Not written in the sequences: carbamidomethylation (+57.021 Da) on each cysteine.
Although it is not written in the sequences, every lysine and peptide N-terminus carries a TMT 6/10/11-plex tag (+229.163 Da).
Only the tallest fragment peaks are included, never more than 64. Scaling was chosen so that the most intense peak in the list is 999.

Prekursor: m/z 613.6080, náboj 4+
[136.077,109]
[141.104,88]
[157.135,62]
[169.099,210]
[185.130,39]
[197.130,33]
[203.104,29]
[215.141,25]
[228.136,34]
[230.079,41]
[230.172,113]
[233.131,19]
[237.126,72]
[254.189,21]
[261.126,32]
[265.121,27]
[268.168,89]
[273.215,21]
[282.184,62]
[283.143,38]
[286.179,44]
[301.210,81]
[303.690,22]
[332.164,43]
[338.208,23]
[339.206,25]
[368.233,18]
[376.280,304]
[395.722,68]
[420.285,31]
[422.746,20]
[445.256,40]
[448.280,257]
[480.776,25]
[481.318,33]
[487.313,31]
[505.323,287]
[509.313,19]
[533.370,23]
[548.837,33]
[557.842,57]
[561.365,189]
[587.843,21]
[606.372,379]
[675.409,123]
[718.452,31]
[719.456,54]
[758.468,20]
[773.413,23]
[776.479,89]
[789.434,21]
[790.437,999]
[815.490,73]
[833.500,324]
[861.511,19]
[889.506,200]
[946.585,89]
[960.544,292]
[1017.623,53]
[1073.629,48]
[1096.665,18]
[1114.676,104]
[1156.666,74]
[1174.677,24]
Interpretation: AFLNDVAITYPAIGGLTEK [99%]
Molecular formula: C108[13C]8H185N23[15N]2O32 | Protein: L-lactate permease (Dhaf_3391, B8G2Q9) | Organism: Desulfitobacterium hafniense | Stretches of unproven order: none
Fragment ions: b(5) (790.44), y(3) (606.37), y(6) (833.50), y(1) (376.28), b(7) (960.54), y(2) (505.32), b(2) (448.28), int. PA (169.10), b(6) (889.51), b(3) (561.37), b(4) (675.41), tag ion (230.17), immonium Y (136.08), y(9) (1114.68), int. AIT-H2O (268.17), y(5) (776.48), y(7) (946.59), int. PA-CO (141.10), b(1) (301.21), b(9)-H2O (1156.67), y(6)-H2O (815.49), int. TY-CO (237.13), int. PAI (282.18), int. AI-CO (157.14), y(9)^2 (557.84), y(4) (719.46), y(8) (1017.62), b(8) (1073.63), int. AIT (286.18), int. YPA (332.16), int. ND (230.08), int. AI (185.13), int. LN (228.14), y(9)-H2O^2 (548.84), int. IT-H2O (197.13), int. YP (261.13), y(2)-H2O (487.31), a(2) (420.29), int. TY (265.12), int. PAIG (339.21), int. IT (215.14), b(9) (1174.68), b(5)-NH3 (773.41), a(3) (533.37), y(3)^2 (303.69), a(1) (273.22), y(5)-H2O (758.47), int. YP-CO (233.13), y(8)^2 (509.31), a(6) (861.51), y(9)-H2O (1096.67)

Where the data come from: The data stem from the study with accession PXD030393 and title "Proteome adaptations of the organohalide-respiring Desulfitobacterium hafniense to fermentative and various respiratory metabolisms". organism=Desulfitobacterium hafniense DCB-2. Experimental condition: strain: DCB-2; material: cells; extract: OFF-Gel peptide fraction; fraction: 02. Protease for the digest: trypsin. Acquisition: HCD on Orbitrap Fusion Lumos.